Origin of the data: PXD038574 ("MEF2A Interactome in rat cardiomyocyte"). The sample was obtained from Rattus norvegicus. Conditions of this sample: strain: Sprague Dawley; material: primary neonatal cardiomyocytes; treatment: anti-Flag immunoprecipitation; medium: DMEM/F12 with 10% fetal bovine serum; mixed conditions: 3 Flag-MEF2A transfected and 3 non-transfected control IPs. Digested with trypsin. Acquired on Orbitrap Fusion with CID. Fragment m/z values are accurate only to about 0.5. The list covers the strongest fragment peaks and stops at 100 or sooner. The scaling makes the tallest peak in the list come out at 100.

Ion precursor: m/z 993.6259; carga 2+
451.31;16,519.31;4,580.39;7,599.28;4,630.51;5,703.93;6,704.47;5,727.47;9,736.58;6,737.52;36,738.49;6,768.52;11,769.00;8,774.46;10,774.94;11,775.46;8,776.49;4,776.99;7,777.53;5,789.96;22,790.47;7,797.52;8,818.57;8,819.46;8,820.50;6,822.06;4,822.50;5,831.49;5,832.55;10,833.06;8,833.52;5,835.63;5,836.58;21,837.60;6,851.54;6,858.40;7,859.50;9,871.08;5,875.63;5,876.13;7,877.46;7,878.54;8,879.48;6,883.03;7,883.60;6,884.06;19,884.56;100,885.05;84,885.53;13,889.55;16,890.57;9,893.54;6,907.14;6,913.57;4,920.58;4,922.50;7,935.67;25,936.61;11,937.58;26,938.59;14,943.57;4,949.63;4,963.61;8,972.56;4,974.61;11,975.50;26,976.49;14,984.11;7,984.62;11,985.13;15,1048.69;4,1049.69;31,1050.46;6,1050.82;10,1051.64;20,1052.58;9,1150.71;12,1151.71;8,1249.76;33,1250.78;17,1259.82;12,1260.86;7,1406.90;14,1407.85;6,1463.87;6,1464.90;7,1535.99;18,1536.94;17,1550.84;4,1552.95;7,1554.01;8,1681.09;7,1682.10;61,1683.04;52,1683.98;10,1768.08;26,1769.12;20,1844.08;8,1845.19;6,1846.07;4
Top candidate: (itraq8)-K(itraq8)VVNPLFEK(itraq8), 99%
Molecular formula: C72[13C]21H156N21[15N]3O22 | Theoretical neutral mass: 1985.2442 Da | Explained intensity: 34% | Backbone bonds with an ion: 7 of 8 | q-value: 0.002
Annotated peaks: y1 +K(itraq8) = 451.31; y2 +E = 580.39; y3 +F = 727.47; y5 +PL = 937.58; y6 +N = 1051.64; y7 +V = 1150.71; y8 +V = 1249.76; b1 +(itraq8)-K(itraq8) = 737.52; b2 +V = 836.58; b3 +V = 935.67; b4 +N = 1049.69; b6 +PL = 1259.82; b7 +F = 1406.90; b8 +E = 1535.99; b8(2+) = 768.52; y4-H2O = 822.50; y5-NH3 = 920.58; b2-H2O = 818.57; b2-NH3 = 819.46; precursor-H2O(2+) = 984.62; b1 M+1 = 738.49; b2 M+1 = 837.60; b3 M+1 = 936.61; y5 M+1 = 938.59; y6 M+1 = 1052.58; y7 M+1 = 1151.71; y8 M+1 = 1250.78; b6 M+1 = 1260.86; b7 M+1 = 1407.85; b8 M+1 = 1536.94